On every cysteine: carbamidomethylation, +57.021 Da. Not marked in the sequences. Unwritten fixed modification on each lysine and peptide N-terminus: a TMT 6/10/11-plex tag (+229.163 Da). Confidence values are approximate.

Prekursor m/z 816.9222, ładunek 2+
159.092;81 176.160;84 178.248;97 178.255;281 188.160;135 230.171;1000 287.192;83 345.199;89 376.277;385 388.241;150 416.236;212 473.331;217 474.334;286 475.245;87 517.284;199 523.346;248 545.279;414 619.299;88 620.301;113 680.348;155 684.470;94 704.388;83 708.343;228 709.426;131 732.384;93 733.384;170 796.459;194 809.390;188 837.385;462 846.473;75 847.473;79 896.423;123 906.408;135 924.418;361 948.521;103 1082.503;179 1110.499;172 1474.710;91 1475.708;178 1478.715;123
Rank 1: GEEYESWFK (confidence 99%)
Chemical formula: C71[13C]8H111N13[15N]2O22; Precursor error: +3.8 ppm; Explained intensity: 67%; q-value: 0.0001; Organism: Desulfitobacterium hafniense; Neutral mass: 1631.830 Da
Assignments:
376.277,y1
523.346,y2
709.426,y3
796.459,y4
287.192,b1
416.236,b2
545.279,b3
708.343,b4
837.385,b5
924.418,b6
1110.499,b7
906.408,b6-H2O
388.241,a2
517.284,a3
680.348,a4
809.390,a5
896.423,a6
1082.503,a7
159.092,W immonium
230.171,whole tag

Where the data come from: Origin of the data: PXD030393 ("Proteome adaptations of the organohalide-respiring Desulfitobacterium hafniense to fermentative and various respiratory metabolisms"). Species of origin: Desulfitobacterium hafniense DCB-2. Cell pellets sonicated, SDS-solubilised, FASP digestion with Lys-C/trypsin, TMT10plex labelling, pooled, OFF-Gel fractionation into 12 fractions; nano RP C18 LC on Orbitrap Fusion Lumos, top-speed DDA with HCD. Experimental condition: strain: DCB-2; material: cells; extract: OFF-Gel peptide fraction; fraction: 01. Digestion: trypsin. MS instrument: Orbitrap Fusion Lumos | fragmentation: HCD.